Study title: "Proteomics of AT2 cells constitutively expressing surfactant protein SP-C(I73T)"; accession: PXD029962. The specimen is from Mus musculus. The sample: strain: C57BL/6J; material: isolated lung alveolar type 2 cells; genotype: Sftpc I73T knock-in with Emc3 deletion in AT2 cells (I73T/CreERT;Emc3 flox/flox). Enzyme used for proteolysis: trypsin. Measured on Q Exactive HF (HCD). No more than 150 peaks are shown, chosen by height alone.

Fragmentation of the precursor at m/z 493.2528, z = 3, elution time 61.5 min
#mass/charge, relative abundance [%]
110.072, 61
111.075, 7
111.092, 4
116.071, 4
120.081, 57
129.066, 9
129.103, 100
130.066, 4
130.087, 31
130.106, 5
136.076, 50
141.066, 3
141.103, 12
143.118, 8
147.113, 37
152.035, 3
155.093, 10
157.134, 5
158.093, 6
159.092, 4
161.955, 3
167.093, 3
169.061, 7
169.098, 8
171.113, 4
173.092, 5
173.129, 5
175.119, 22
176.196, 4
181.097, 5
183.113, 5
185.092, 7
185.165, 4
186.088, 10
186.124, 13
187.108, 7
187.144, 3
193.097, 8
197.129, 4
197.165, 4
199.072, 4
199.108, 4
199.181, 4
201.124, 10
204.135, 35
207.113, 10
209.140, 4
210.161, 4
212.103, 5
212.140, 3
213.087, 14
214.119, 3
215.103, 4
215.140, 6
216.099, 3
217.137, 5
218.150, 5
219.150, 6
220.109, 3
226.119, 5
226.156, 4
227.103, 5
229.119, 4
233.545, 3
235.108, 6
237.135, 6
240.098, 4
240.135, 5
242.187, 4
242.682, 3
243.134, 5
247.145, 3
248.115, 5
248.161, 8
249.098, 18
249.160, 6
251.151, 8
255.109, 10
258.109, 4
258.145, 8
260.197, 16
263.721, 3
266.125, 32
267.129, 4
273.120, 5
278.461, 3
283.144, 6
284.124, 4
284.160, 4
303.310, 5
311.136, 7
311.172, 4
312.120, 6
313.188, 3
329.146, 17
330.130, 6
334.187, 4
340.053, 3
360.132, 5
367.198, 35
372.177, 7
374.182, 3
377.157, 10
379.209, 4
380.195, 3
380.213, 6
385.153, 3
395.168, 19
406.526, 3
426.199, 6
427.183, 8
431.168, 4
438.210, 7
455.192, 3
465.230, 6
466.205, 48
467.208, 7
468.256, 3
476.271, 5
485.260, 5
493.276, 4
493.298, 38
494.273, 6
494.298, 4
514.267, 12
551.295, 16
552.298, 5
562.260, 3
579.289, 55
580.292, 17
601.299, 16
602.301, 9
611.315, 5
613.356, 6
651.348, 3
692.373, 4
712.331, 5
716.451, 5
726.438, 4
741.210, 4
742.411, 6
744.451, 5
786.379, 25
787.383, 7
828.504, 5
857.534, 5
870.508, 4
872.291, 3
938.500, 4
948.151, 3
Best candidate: HQEALIGQSFYGK
How sure: firm
Modified residues: none | Precursor error: +0.3 ppm | Explained intensity: 60% | Cleavages seen: 10 of 12 | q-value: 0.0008 | Protein's organism: Mus musculus | Order taken from the database: H1-Q2, G7-Q8
Assignments: 147.113 [y1]; 204.135 [y2]; 367.198 [y3]; 514.267 [y4]; 601.299 [y5]; 786.379 [y7]; 266.125 [b2]; 395.168 [b3]; 466.205 [b4]; 579.289 [b5]; 692.373 [b6]; 129.103 [y1-H2O]; 130.087 [y1-NH3]; 186.124 [y2-H2O]; 187.108 [y2-NH3]; 712.331 [y6-NH3]; 248.115 [b2-H2O]; 249.098 [b2-NH3]; 377.157 [b3-H2O]; 562.260 [b5-NH3]; 438.210 [a4]; 551.295 [a5]; 143.118 [int(IG-CO)]; 158.093 [int(GQ-CO)]; 171.113 [int(IG)]; 186.088 [int(GQ)]; 207.113 [int(SF-CO)]; 216.099 [int(QS)]; 235.108 [int(SF)]; 240.098 [int(QE-H2O)]; 255.109 [int(GQS-H2O)]; 258.109 [int(QE)]; 273.120 [int(GQS)]; 311.136 [int(QEA-H2O)]; 329.146 [int(QEA)]; 455.192 [int(SFYG)]; 110.072 [immonium H]; 120.081 [immonium F]; 136.076 [immonium Y]; 111.075 [immonium H iso1]; 130.106 [y1-H2O iso1]; 267.129 [b2 iso1]; 467.208 [b4 iso1]; 552.298 [a5 iso1]; 580.292 [b5 iso1]; 602.301 [y5 iso1]; 787.383 [y7 iso1]